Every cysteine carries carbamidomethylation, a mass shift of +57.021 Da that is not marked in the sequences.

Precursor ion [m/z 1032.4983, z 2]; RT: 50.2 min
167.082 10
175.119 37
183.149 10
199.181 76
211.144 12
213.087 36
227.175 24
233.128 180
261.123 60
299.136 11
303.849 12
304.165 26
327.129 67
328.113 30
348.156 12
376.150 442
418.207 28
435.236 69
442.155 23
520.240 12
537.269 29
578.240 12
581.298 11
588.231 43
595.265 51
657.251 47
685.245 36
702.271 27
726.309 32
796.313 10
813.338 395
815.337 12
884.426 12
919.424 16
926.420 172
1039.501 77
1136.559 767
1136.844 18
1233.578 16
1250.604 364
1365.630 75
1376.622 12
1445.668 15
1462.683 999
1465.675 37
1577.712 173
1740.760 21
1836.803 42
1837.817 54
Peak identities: y1 = 175.119, internal-IP-CO = 183.149, a2 = 199.181, internal-IP = 211.144, internal-DP = 213.087, b2 = 227.175, internal-PY-CO = 233.128, internal-PY = 261.123, internal-PDN = 327.129, internal-DPD = 328.113, internal-PYD = 376.150, y3-NH3 = 418.207, y3 = 435.236, internal-DPDN = 442.155, internal-PDNPL = 537.269, y4-NH3 = 578.240, internal-PYDPD = 588.231, y4 = 595.265, internal-PYDPDN = 702.271, y5 = 726.309, y6-NH3 = 796.313, y6 = 813.338, y15++ = 919.424, y7 = 926.420, y8 = 1039.501, y9 = 1136.559, y10-NH3 = 1233.578, y10 = 1250.604, y11 = 1365.630, y12-NH3 = 1445.668, y12 = 1462.683, y13 = 1577.712, y14 = 1740.760, y15 = 1837.817
Likeliest peptide: IIPYDPDNPLISMCPYR
How sure: secure, 99%
PTMs: only the fixed ones
Chemical formula: C93H142N22O27S2
Precursor mass error: -1.7 ppm
Explained intensity: 94%
Precursor neutral mass: 2062.982 Da
Peptide ends: one end was not made by the enzyme

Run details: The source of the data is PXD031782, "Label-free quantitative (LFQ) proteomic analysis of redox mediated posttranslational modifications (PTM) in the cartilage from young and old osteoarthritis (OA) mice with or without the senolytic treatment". The sample originates from Mus musculus. The study asks whether intra-articular senolytic treatment (UBX0101, a p53/MDM2 interaction inhibitor) changes oxidative post-translational modifications (advanced glycation and lipoxidation end products) and protein abundance in knee joint cartilage of young and aged mice with surgically induced osteoarthritis. Young (10 week) and aged (19 month) male mice received anterior cruciate ligament transection and then vehicle or UBX0101 injections, and cartilage proteins were analysed by label-free proteomics. Conditions of this sample: strain: C57BL/6; material: knee joint cartilage; health: osteoarthritis (anterior cruciate ligament transection). The peptides result from digestion with trypsin. Measured on Q Exactive HF.